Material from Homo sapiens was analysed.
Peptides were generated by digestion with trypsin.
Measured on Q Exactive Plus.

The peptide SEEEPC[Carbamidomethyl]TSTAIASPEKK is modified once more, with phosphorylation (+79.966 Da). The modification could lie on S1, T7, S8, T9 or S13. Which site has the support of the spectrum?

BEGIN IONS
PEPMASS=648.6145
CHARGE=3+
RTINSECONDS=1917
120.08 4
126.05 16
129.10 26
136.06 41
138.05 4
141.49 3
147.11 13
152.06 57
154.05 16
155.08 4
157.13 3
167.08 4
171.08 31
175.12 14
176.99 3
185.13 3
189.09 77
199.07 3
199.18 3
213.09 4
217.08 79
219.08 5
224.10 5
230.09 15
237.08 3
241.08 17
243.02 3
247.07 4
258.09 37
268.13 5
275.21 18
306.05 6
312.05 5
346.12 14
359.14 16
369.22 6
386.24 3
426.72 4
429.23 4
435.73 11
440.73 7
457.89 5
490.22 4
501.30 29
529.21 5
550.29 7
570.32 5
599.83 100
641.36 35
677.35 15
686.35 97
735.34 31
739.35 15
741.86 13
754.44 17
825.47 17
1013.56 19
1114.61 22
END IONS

S13 accounts for y7 2+ at 426.72 and y6 at 739.35, which T9 cannot do. Judged by y7 2+ at 426.72 and y6 at 739.35, the fit is to S13 and not to S8. Putting the modification on S13 matches y7 2+ at 426.72 and y6 at 739.35; putting it on T7 does not. site: S13 | peptide: SEEEPC[Carbamidomethyl]TSTAIAS[Phospho]PEKK.

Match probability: 0.99
Peak labels:
- 147.11: y1
- 275.21: y2
- 501.30: y4
- 739.35: y6
- 426.72: y7 2+
- 735.34: y13 2+
- 217.08: b2
- 346.12: b3
- 129.10: y1-H2O
- 386.24: y3-H2O
- 570.32: y5-H3PO4
- 641.36: y6-H3PO4
- 754.44: y7-H3PO4
- 825.47: y8-H3PO4
- 1013.56: y10-H3PO4
- 1114.61: y11-H3PO4
- 686.35: y13-H3PO4 2+
- 199.07: b2-H2O
- 189.09: a2
- 157.13: internal AI-CO
- 185.13: internal AI
- 230.09: internal PC[Carbamidomethyl]-CO
- 258.09: internal PC[Carbamidomethyl]
- 359.14: internal PC[Carbamidomethyl]T